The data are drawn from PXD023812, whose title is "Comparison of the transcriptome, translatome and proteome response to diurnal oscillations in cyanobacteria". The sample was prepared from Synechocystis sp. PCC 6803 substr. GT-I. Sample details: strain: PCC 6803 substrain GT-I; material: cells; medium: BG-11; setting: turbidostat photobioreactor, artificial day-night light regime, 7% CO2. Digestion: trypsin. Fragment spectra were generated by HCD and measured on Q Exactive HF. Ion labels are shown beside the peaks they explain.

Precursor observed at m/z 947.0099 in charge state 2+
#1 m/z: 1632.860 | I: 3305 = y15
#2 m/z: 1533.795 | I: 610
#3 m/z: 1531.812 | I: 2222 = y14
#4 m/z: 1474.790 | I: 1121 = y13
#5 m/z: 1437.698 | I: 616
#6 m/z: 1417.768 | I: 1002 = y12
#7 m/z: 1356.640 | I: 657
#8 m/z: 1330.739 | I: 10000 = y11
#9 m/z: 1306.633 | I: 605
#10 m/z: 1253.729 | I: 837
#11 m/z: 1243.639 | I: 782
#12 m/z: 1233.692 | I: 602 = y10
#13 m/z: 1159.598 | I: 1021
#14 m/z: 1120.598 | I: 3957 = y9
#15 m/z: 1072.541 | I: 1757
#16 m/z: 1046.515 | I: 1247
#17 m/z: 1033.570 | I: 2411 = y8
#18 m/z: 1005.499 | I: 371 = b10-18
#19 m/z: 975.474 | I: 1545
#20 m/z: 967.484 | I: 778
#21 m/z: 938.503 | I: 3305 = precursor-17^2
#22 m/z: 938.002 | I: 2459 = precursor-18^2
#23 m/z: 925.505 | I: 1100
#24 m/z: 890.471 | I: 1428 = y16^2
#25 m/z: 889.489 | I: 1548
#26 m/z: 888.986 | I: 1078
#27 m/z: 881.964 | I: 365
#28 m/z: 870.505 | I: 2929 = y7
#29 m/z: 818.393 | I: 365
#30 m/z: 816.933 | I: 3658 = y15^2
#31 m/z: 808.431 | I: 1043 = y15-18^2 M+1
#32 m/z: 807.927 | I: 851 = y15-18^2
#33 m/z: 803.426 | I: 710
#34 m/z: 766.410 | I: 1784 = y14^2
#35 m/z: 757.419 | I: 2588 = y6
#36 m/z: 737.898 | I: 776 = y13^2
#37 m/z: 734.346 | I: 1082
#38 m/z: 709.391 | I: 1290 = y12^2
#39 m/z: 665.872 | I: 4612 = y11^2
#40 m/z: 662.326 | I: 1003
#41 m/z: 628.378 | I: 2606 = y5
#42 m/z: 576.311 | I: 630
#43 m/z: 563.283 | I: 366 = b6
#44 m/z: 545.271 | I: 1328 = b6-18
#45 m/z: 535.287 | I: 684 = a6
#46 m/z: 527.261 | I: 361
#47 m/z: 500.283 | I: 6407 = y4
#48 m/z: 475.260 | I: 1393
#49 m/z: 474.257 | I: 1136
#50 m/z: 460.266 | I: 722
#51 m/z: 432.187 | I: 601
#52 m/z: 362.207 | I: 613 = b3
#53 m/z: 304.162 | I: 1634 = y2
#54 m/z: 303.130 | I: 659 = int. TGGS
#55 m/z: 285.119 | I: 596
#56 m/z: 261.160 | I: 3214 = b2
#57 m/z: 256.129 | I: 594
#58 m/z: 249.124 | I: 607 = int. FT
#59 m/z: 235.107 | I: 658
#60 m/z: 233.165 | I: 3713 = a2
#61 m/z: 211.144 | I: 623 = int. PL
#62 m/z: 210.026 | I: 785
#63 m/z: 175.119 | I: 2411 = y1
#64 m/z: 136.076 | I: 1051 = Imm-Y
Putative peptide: IFTGGSPLSYLEKPVER
Estimated probability: 0.99
Modified residues: none
Elemental formula: C87H137N21O26
Monoisotopic mass: 1892.0044 Da
Explained intensity: 76%
Backbone bonds with an ion: 15 of 16
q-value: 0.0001
Protein's organism: Synechocystis sp.
Order not fixed by the main ion series: P14-V15